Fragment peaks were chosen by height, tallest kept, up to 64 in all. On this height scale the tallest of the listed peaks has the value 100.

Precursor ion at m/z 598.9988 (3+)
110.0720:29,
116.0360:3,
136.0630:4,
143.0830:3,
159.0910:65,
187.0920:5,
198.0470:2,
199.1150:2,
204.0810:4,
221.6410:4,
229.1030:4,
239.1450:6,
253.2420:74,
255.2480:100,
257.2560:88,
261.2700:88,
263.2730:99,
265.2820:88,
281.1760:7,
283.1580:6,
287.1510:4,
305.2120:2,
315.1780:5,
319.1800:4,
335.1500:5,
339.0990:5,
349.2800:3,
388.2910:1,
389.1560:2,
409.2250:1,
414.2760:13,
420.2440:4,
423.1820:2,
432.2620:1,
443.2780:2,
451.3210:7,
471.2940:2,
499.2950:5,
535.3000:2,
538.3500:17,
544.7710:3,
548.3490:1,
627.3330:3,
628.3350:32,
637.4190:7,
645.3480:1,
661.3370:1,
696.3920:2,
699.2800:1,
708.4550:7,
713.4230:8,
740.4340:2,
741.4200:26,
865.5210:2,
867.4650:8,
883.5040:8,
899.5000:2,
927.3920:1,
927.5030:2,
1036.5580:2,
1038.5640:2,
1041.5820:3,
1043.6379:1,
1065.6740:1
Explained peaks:
- imm H, 110.07
- imm W, 159.09
- b1++, 221.64
- tag ion, 305.21
- a1, 414.28
- y1, 451.32
- a2, 471.29
- b2, 499.30
- y2, 538.35
- b3, 628.34
- y3, 637.42
- y4, 708.46
- a4, 713.42
- b4, 741.42
- a5, 899.50
- b5, 927.50
- y6-H2O, 1036.56
Interpretation: [TMTpro]-HGELWC[Carbamidomethyl]AVSK[TMTpro]
Confidence: 99%
Molecular formula: C68[13C]14H129N17[15N]4O21S | Error: +0.1 ppm | Matched intensity: 26% | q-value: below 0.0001 | Precursor neutral mass: 1793.975 Da | Order taken from the database: none

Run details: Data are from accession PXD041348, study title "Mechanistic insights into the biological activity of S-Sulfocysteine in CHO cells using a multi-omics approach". Biological source: Cricetulus griseus. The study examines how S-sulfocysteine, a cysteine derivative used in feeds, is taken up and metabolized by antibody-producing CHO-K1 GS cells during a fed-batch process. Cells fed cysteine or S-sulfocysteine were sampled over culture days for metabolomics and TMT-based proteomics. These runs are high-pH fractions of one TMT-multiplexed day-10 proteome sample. Cleaved with trypsin. The peptides were measured on timsTOF Pro.